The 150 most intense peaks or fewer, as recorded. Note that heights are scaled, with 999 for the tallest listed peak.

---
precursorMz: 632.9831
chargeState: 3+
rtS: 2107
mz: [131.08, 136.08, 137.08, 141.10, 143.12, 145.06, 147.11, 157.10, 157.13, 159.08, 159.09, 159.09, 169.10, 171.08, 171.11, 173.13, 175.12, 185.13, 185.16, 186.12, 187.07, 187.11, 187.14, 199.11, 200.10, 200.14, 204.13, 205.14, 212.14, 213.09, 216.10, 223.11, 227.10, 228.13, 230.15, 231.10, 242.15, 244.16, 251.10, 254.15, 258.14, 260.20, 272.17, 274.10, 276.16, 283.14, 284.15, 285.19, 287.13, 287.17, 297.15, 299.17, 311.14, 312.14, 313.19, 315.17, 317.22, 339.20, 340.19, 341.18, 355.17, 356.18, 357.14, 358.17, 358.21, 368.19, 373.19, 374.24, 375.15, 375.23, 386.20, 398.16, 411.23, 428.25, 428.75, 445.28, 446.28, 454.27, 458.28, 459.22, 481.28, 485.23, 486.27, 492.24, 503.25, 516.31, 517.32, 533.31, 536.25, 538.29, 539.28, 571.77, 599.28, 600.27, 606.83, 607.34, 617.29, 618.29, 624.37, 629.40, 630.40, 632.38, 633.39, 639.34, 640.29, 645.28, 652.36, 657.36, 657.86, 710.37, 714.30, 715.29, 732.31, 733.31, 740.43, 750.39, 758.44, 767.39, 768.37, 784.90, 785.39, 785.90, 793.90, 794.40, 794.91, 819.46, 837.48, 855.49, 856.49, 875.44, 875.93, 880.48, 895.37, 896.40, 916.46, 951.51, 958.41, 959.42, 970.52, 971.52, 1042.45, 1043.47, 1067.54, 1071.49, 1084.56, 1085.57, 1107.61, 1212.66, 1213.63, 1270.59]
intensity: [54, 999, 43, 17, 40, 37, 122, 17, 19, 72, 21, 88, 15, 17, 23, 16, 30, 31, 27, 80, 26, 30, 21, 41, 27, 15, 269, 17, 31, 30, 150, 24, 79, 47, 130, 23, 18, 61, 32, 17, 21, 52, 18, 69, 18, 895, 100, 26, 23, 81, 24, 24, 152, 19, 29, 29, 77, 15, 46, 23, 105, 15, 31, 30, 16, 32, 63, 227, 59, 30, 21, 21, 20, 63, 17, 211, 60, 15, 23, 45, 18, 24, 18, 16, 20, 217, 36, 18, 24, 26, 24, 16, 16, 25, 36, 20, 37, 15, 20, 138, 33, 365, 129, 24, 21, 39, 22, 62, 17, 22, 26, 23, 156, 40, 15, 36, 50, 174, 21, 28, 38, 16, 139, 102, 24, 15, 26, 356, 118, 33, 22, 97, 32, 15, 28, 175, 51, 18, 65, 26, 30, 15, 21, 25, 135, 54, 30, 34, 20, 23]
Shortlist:
* FYSGETKNDPELAAGLGK [near certain]
PTMs: none
Elemental formula: C84H129N21O29
Precursor error: +0.5 ppm
Backbone bonds with an ion: 16 of 17
Precursor neutral mass: 1895.927 Da
Peaks accounted for:
136.08 Y immonium
137.08 Y immonium isotope
143.12 internal GL-28
145.06 internal SG
147.11 y1
157.13 internal LA-28
171.11 internal GL
185.13 internal LA
186.12 y2-18
187.07 internal GE
187.11 y2-17
199.11 internal PE-28
200.10 internal AAG
204.13 y2
205.14 y2 isotope
212.14 internal TK-18
213.09 internal DP
223.11 internal YS-28
227.10 internal PE
228.13 internal GLG
230.15 internal TK
231.10 internal ET
242.15 internal AGL
251.10 internal YS
274.10 internal SGE
283.14 a2
284.15 a2 isotope
299.17 internal AGLG
311.14 b2
312.14 b2 isotope
313.19 internal LAAG
317.22 y3
340.19 internal PEL
358.17 internal KND
374.24 y4
375.15 internal SGET
428.25 y9^2
428.75 y9^2 isotope
445.28 y5
446.28 y5 isotope
459.22 internal TKND
516.31 y6
517.32 y6 isotope
539.28 internal PELAAG
606.83 y12^2
607.34 y12^2 isotope
629.40 y7
630.40 y7 isotope
657.36 y13^2
657.86 y13^2 isotope
740.43 y8-18
750.39 y15^2
758.44 y8
784.90 y16-18^2
785.39 y16-17^2
785.90 y16-17^2 isotope
793.90 y16^2
794.40 y16^2 isotope
794.91 y16^2 2nd isotope
837.48 y9-18
855.49 y9
856.49 y9 isotope
875.44 y17^2
970.52 y10
971.52 y10 isotope
1042.45 b9
1067.54 y11-17
1084.56 y11
1085.57 y11 isotope
1212.66 y12
Probably mixed in: SAGVALGATYVEK/2 at m/z 633.34, with b2 159.08, b3 216.10, y2 276.16, b4 315.17, b5 386.20, y4 538.29, y5 639.34, y6 710.37, y7 767.39, y8 880.48, y9 951.51, y11 1107.61

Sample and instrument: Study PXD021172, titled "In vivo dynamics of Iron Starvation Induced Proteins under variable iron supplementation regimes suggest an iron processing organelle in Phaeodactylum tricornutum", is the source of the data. Source organism: Phaeodactylum tricornutum. Sample conditions: material: cells. The digestion used trypsin. Instrument used: Q Exactive Plus.